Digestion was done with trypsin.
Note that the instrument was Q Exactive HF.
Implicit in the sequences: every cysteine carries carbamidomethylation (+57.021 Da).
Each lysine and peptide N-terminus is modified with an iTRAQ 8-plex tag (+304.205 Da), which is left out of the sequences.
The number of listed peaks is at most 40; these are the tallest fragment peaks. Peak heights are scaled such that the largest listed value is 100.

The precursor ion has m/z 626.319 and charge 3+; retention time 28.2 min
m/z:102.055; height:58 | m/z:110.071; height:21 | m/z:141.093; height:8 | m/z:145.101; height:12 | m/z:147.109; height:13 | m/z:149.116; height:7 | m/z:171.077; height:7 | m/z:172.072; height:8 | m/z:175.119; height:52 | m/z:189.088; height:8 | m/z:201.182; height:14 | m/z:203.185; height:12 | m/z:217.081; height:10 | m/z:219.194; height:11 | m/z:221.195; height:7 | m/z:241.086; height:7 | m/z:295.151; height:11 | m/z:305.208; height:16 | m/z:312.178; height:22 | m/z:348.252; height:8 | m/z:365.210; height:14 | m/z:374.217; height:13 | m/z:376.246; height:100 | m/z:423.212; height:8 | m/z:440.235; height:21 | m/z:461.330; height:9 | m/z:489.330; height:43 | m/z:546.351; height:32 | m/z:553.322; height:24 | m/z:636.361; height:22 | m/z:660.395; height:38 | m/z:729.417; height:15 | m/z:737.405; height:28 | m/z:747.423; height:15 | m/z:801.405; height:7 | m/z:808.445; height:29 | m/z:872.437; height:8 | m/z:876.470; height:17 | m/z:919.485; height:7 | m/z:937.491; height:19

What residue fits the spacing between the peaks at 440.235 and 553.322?
Delta = 113.087; match: leucine or isoleucine (L/I) (residue mass 113.084).

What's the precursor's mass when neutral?
1875.935 Da, obtained as 3 × (m/z − 1.00728).

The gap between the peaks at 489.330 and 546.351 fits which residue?
The peaks are 57.021 apart, matching glycine (G) with residue mass 57.021.

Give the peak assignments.
175.119 y1, 312.178 y2, 440.235 y3, 553.322 y4, 801.405 y6, 872.437 y7, 376.246 b1, 489.330 b2, 546.351 b3, 660.395 b4, 747.423 b5, 876.470 b6, 295.151 y2-NH3, 423.212 y3-NH3, 737.405 y6-CH4SO, 808.445 y7-CH4SO, 729.417 b5-H2O, 348.252 a1, 461.330 a2, 172.072 int GN, 189.088 int SE-CO, 217.081 int SE, 102.055 Imm-E, 110.071 Imm-H

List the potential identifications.
* ALGNSEEATM(+15.99)LQHR (0.99)

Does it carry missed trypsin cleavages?
It has none.

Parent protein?
Utrophin (UTRN, A0A452DQU9), residues 2510 to 2523; it is shared, with other genes numbering 10.